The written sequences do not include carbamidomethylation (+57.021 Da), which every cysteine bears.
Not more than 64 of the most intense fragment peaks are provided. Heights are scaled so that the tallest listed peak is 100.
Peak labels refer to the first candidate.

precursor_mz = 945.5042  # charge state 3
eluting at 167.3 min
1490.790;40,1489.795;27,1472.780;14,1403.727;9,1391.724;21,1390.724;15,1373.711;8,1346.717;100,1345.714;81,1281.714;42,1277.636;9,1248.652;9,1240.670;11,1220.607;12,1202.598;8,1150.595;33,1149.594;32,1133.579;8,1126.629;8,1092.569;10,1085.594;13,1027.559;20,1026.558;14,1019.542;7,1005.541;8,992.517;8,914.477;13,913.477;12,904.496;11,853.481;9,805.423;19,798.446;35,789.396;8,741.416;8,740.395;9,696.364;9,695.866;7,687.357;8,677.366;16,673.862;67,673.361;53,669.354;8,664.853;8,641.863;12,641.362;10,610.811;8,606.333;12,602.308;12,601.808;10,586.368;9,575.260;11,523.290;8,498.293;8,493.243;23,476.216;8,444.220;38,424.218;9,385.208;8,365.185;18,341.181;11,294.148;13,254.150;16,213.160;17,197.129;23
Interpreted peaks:
294.148	y2
365.185	y3
493.243	y4
606.333	y5
677.366	y6
805.423	y7
904.496	y8
1005.541	y9
1092.569	y10
1149.594	y11
1248.652	y12
1345.714	y13
673.361	y13++
213.160	b2
385.208	b4
498.293	b5
1019.542	b9
1133.579	b10
1220.607	b11
610.811	b11++
1390.724	b13
695.866	b13++
1489.795	b14
476.216	y4-NH3
1085.594	y11-CH4SO
1281.714	y13-CH4SO
641.362	y13-CH4SO++
664.853	y13-NH3++
1202.598	b11-H2O
601.808	b11-H2O++
687.357	b13-NH3++
197.129	internal VP
254.150	internal GVP
341.181	internal PVGS
602.308	b11-H2O++ isotope
641.863	y13-CH4SO++ isotope
673.862	y13++ isotope
696.364	b13++ isotope
1150.595	y11 isotope
1346.717	y13 isotope
1391.724	b13 isotope
1490.790	b14 isotope
Likeliest peptide: VLN(deam)GLKETYNSLGVPVGSTVQAIQAM(ox)K, 95%
Precursor error: +0.4 ppm
Neutral mass: 2833.491 Da
Residues the ladder does not order: V1-L2, N3-G4, K6-Y9, L12-G13, M26-K27

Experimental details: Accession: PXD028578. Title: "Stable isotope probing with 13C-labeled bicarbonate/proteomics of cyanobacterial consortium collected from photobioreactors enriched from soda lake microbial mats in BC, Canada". Conditions of this sample: organism: cyanobacterial consortium (Candidatus Phormidium alkaliphilum with heterotrophic bacteria); material: cell pellet; treatment: 13C-bicarbonate (2% 13C); setting: stirred photobioreactor, 16:8 h light:dark. Proteins were digested with trypsin. Instrument = Q Exactive; fragmentation = HCD.